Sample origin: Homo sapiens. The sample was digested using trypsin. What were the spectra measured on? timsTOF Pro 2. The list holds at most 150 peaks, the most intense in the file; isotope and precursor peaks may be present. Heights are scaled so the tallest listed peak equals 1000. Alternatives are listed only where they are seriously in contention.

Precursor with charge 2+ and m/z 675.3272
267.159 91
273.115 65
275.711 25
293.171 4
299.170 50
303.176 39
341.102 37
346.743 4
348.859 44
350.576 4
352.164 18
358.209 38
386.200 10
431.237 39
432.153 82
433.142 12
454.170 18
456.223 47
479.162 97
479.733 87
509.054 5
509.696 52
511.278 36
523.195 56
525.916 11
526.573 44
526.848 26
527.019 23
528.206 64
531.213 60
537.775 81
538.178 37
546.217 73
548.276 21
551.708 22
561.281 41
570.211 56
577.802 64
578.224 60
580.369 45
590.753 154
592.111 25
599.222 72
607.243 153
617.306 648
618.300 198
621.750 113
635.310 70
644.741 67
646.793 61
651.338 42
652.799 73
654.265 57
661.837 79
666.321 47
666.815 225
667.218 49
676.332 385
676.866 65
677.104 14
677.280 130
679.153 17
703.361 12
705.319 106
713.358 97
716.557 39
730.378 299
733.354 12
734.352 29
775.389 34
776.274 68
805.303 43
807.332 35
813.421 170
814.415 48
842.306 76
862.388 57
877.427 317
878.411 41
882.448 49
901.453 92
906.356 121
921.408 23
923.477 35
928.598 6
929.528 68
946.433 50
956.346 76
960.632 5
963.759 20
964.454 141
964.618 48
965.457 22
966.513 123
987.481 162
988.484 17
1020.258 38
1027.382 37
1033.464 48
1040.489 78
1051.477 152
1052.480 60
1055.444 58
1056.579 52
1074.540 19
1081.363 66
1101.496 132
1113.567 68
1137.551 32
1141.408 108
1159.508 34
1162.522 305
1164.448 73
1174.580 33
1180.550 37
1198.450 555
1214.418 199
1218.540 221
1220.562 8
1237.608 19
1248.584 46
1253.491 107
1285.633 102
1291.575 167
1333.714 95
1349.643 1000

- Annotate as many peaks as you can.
  * 1349.643 = precursor+
* 617.306 = y(6)+
* 877.427 = y(8)+
* 1162.522 = y(11)-NH3+
* 730.378 = y(7)+
* 666.815 = precursor-NH3++
* 1218.540 = y(12)-H2O+
* 813.421 = y(8)-CH4SO+
* 987.481 = y(10)-CH4SO+
* 1051.477 = y(10)+
* 964.454 = y(9)+
* 713.358 = y(7)-NH3+
* 1052.480 = y(10)+ iso1
* 946.433 = y(9)-H2O+
* 299.170 = b(3)+
* 1033.464 = y(10)-H2O+
* 666.321 = precursor-H2O++
* 431.237 = y(4)+
* 303.176 = y(3)+
* 358.209 = a(4)+
* 965.457 = y(9)+ iso1
* 988.484 = y(10)-CH4SO+ iso1
* 733.354 = b(7)+
* 386.200 = b(4)+

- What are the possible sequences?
  LGQSSM[Oxidation]LGEQGAR - 99%

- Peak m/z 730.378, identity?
  m/z 730.378 is identified as y(7)+, representing the last 7 residues (LGEQGAR), charge 1+.

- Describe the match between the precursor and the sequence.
  A theoretical m/z of 675.3275 puts the error at -0.5 ppm.

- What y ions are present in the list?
  y3, y4, y6, y7, y8, y9 and y10.